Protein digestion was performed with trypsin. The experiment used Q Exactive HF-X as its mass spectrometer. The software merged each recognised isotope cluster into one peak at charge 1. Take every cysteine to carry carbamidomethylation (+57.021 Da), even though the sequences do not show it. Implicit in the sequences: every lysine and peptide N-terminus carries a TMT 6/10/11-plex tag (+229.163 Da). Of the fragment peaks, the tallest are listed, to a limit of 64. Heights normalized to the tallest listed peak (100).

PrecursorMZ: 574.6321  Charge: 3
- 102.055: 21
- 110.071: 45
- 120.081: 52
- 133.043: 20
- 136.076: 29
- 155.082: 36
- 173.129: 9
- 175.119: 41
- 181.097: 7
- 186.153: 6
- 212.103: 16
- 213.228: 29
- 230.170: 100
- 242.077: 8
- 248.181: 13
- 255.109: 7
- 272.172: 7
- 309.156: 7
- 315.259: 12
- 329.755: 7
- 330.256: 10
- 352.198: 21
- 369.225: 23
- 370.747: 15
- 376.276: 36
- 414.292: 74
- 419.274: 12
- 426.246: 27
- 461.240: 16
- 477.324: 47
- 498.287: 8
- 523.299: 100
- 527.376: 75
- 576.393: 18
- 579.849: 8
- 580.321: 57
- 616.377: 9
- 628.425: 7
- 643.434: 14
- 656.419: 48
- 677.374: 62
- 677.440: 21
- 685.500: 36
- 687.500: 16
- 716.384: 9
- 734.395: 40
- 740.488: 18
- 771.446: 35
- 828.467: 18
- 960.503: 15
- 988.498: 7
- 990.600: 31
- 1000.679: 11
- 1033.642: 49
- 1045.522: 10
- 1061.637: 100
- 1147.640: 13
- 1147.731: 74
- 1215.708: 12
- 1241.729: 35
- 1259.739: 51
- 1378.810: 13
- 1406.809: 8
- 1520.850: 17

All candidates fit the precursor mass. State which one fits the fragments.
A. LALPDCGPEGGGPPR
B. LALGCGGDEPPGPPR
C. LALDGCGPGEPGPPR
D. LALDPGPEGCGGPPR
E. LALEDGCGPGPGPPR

Pick E, LALEDGCGPGPGPPR.

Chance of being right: 99%
Identified fragments: imm(E) at 102.055, imm(C(cam)) at 133.043, y1 at 175.119, GPG internal at 212.103, intact tag at 230.170, y2 at 272.172, GPGP internal at 309.156, a1 at 315.259, y3-NH3 at 352.198, y3 at 369.225, b2 at 414.292, y4 at 426.246, y5 at 523.299, b3 at 527.376, y6 at 580.321, a4 at 628.425, b4 at 656.419, y7 at 677.374, y8 at 734.395, b5 at 771.446, b6 at 828.467, a7 at 960.503, b7 at 988.498, b8 at 1045.522